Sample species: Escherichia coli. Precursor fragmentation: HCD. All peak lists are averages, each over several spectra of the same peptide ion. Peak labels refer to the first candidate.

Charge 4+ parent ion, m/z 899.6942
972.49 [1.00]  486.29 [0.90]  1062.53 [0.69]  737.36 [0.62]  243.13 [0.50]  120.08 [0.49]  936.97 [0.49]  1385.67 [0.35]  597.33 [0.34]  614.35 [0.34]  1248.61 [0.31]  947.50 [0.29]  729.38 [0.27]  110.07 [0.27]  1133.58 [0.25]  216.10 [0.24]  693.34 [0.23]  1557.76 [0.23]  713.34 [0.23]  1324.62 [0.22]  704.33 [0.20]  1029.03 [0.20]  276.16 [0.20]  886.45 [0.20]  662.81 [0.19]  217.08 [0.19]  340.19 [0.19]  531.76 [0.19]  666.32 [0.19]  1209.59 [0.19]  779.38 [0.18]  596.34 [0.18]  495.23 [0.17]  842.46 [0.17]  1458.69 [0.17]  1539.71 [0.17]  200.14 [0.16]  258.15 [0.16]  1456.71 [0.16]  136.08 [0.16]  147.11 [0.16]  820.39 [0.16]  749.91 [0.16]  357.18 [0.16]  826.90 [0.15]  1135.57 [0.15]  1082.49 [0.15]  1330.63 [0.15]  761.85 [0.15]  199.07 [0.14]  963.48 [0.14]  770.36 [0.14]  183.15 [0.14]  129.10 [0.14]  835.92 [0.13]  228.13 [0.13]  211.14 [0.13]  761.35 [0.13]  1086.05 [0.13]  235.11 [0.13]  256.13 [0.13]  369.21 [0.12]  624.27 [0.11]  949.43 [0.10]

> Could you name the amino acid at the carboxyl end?
Lysine (K)

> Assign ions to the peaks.
ion	m/z
y1 +K	147.11
y2 +E	276.16
y4 +PL	486.29
y5 +Q	614.35
y6 +D	729.38
y7 +I	842.46
y10 +AGY	1133.58
y11 +D	1248.61
y12 +H	1385.67
y12 2+	693.34
y13 +A	1456.71
y14 +T	1557.76
y14 2+	779.38
y15 2+ +I	835.92
y16 2+ +T	886.45
y17 2+ +T	936.97
y18 2+ +A	972.49
y19 2+ +I	1029.03
y20 2+ +N	1086.05
b2 +IE	243.13
b3 +N	357.18
b6 +ATH	666.32
b7 +A	737.36
b9 +PL	947.50
b10 +D	1062.53
b10 2+	531.76
b11 +F	1209.59
b12 +D	1324.62
b12 2+	662.81
b13 2+ +T	713.34
b14 +N	1539.71
b14 2+	770.36
b15 2+ +I	826.90
y1-H2O	129.10
y2-H2O	258.15
y5-H2O	596.34
y5-NH3	597.33
b13-H2O 2+	704.33
b14-H2O 2+	761.35
b14-NH3 2+	761.85
PL-CO internal	183.15
DT-H2O internal	199.07
NI-CO internal	200.14
PL internal	211.14
TN internal	216.10
DT internal	217.08
NI internal	228.13
PLE internal	340.19
immonium H	110.07
immonium F	120.08
immonium Y	136.08

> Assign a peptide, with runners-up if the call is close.
IENATHAPLDFDTNIATTITAHDAGYIDQPLEK
P(correct): 0.99

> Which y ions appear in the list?
y1, y2, y4, y5, y6, y7, y10, y11, y12, y13, y14, y15, y16, y17, y18, y19 and y20.

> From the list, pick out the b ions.
b2, b3, b6, b7, b9, b10, b11, b12, b13, b14 and b15.

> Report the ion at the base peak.
The ion at m/z 972.49 is y18 2+, corresponding to the last 18 residues (ATTITAHDAGYIDQPLEK), charge 2+.

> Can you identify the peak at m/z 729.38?
At m/z 729.38: y6, corresponding to the last 6 residues (DQPLEK), charge 1+.